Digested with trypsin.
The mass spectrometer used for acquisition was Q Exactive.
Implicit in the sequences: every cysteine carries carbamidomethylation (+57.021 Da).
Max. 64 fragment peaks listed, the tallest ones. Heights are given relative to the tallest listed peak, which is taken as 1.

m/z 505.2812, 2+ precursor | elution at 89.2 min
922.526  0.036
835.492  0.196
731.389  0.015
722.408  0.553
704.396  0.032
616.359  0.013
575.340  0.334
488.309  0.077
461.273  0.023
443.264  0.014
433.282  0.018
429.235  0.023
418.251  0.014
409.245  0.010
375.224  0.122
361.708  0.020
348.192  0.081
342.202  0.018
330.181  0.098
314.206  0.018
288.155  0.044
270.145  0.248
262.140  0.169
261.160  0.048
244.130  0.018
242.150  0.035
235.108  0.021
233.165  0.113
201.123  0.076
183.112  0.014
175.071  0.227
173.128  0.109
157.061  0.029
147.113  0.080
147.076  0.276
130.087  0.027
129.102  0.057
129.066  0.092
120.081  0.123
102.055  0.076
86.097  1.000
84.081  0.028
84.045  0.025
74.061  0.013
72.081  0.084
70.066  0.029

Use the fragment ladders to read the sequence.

The precursor sits at m/z 505.2812 with charge 2+, so the neutral mass is 1008.548 Da.

For the y series, read from the C-terminus and start from water plus a proton (19.018):
y1 147.113: +128.095 = K
y2 262.140: +115.027 = D
y3 375.224: +113.084 = L/I
y4 488.309: +113.085 = L/I
y5 575.340: +87.031 = S
y6 722.408: +147.068 = F
y7 835.492: +113.084 = L/I
y8 922.526: +87.034 = S
From the last y ion to the whole peptide (MH+): 87.03 = S

The b ladder begins at 1.007 (a proton) and is read from the N-terminus:
b2 175.071: +174.064 = a gap consistent with S + S
b3 288.155: +113.084 = L/I

Sequence matched: SSLFSLLDK (theoretical mass 1008.549 Da). These steps cannot tell L from I.

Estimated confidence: 0.99
Interpreted peaks: 84.081 imm(K-NH3), 86.097 imm(L/I), 120.081 imm(F), 129.102 y(1)-H2O, 130.087 y(1)-NH3, 147.076 a(2), 147.113 y(1), 157.061 b(2)-H2O, 173.128 int SL-CO, 175.071 b(2), 183.112 int SL-H2O, 201.123 int SL, 233.165 int LF-CO, 235.108 int FS, 244.130 y(2)-H2O, 261.160 int LF, 262.140 y(2), 270.145 b(3)-H2O, 288.155 b(3), 314.206 int SLL, 330.181 int SLF-H2O, 342.202 int LLD, 348.192 int SLF, 361.708 y(6)(2+), 375.224 y(3), 409.245 y(7)-H2O(2+), 418.251 y(7)(2+), 429.235 int SLLD, 461.273 int LFSL, 488.309 y(4), 575.340 y(5), 704.396 y(6)-H2O, 722.408 y(6), 835.492 y(7), 922.526 y(8)